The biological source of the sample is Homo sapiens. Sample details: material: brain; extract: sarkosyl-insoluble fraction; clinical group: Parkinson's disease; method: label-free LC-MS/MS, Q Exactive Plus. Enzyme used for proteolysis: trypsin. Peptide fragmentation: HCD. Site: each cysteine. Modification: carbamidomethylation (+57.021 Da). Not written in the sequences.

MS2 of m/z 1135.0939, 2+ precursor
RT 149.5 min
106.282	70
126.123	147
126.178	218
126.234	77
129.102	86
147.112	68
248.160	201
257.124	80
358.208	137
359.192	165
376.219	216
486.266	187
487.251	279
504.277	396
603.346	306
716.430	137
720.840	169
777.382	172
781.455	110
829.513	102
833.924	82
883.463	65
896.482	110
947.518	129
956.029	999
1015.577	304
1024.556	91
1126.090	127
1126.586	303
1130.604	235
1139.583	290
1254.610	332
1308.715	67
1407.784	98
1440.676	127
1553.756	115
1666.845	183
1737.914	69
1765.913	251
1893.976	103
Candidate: WGDPVTRVLDDGELLVQQTK [0.99]
Modifications: none | Calculated monoisotopic mass: 2268.1750 Da | Precursor error: -0.8 ppm | Intensity explained: 88% | Protein match: Vesicle-fusing ATPase (NSF, P46459) | Protein positions: 510-529 | Stretches of unproven order: W1-D3, P4-L9, G12-E13
Peak identities:
129.102  y1-H2O
147.112  y1
248.160  y2
257.124  internal-QQ
358.208  y3-H2O
359.192  y3-NH3
376.219  y3
486.266  y4-H2O
487.251  y4-NH3
504.277  y4
603.346  y5
716.430  y6
720.840  b13^2
777.382  b14^2
829.513  y7
833.924  b15^2
883.463  b16^2
947.518  y17-NH3^2
956.029  y17^2
1015.577  y9
1024.556  b9
1126.090  precursor-H2O^2
1126.586  precursor-NH3^2
1130.604  y10
1139.583  b10
1254.610  b11
1440.676  b13
1553.756  b14
1666.845  b15
1737.914  a16
1765.913  b16
1893.976  b17